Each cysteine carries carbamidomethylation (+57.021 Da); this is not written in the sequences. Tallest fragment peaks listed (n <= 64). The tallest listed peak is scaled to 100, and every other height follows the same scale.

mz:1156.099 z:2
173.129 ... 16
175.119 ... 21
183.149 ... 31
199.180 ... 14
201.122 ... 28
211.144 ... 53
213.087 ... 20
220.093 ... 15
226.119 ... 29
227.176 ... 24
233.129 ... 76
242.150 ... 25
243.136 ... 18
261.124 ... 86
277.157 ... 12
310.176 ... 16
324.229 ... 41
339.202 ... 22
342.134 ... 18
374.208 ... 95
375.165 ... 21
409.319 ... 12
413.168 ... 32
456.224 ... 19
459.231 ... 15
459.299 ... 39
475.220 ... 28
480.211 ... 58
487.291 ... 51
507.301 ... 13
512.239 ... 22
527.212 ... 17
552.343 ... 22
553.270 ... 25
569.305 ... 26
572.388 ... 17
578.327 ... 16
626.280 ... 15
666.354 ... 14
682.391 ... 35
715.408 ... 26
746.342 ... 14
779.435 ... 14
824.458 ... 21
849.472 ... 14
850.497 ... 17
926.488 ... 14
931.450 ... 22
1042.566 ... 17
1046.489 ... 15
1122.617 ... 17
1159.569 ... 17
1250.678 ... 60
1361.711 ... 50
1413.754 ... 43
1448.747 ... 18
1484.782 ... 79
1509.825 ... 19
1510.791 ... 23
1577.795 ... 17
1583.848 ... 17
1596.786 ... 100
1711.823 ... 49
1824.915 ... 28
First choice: YPLIIDPSGQATEFLLNEYK, 99%
Modified residues: none
Share of listed intensity explained: 37%
Bond coverage: 10 of 19
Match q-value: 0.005
Residues whose order the peaks leave open: Y1-P2, P7-E13, N17-E18, Y19-K20
Peak labels:
m/z 233.129: a2+
m/z 261.124: b2+
m/z 310.176: y2+
m/z 324.229: int PLI
m/z 374.208: b3+
m/z 459.299: a4+
m/z 487.291: b4+
m/z 552.343: int PLIID
m/z 553.270: y4+
m/z 666.354: y5+
m/z 715.408: b6+
m/z 779.435: y6+
m/z 926.488: y7+
m/z 1596.786: y14+
m/z 1711.823: y15+
m/z 1824.915: y16+

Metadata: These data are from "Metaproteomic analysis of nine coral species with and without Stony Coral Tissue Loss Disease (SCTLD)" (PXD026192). Coral skeleton with tissue was lysed in 5% SDS by brushing and tip sonication, then reduced (DTT), alkylated (CAA) and trypsin-digested on micro S-traps; label-free bottom-up LC-MS/MS on an Orbitrap Fusion Lumos. Recorded for this sample: organism: Diploria labyrinthiformis; material: coral nubbin (tissue with skeleton). Enzymatic digestion was performed using trypsin. Note that the instrument was Orbitrap Fusion Lumos.